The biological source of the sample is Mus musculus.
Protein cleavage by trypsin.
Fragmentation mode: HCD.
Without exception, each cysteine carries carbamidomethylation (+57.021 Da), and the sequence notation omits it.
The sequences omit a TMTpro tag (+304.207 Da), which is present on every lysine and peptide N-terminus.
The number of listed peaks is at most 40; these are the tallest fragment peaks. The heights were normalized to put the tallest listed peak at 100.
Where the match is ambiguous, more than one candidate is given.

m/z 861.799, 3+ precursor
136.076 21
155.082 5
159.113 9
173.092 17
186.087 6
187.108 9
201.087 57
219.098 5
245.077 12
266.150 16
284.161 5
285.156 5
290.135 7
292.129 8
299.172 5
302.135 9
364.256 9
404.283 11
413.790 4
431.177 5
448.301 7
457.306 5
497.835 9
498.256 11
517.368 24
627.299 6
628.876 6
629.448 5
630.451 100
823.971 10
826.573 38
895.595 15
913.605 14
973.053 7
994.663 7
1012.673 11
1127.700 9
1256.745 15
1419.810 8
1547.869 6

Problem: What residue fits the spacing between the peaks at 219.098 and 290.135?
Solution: That is a gap of 71.037, so it matches alanine (A) (residue mass 71.037).

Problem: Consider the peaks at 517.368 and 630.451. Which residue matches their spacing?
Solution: Measured gap 113.083 versus residue mass 113.084: a match to leucine or isoleucine (L/I).

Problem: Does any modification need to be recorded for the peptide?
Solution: Nope.

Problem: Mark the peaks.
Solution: {"y2 +EA": 219.098, "y3 +A": 290.135, "b1 +V": 404.283, "b2 +I": 517.368, "b3 +L": 630.451, "b5 +PV": 826.573, "b6 +S": 913.605, "b7 +V": 1012.673, "b8 +D": 1127.700, "b9 +E": 1256.745, "b10 +Y": 1419.810, "b11 +Q": 1547.869, "y2-H2O": 201.087, "b6-H2O": 895.595, "b7-H2O": 994.663, "internal-VS-CO": 159.113, "internal-GQ": 186.087, "internal-VS": 187.108, "internal-DE": 245.077, "internal-PVS-H2O": 266.150, "internal-PVS": 284.161, "internal-QVG": 285.156, "internal-YQ": 292.129, "internal-GQL": 299.172, "internal-SVD": 302.135, "internal-SVDE": 431.177, "internal-PVSVD": 498.256, "internal-PVSVDE": 627.299, "immonium Y": 136.076}

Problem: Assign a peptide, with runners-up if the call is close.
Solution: VILPVSVDEYQVGQLYSVAEA 99%

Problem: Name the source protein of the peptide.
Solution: Phosphatidylinositol transfer protein alpha isoform (Pitpna, P53810), residues 9 to 29.

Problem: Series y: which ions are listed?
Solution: y2 and y3.

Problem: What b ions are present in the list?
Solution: b1, b2, b3, b5, b6, b7, b8, b9, b10 and b11.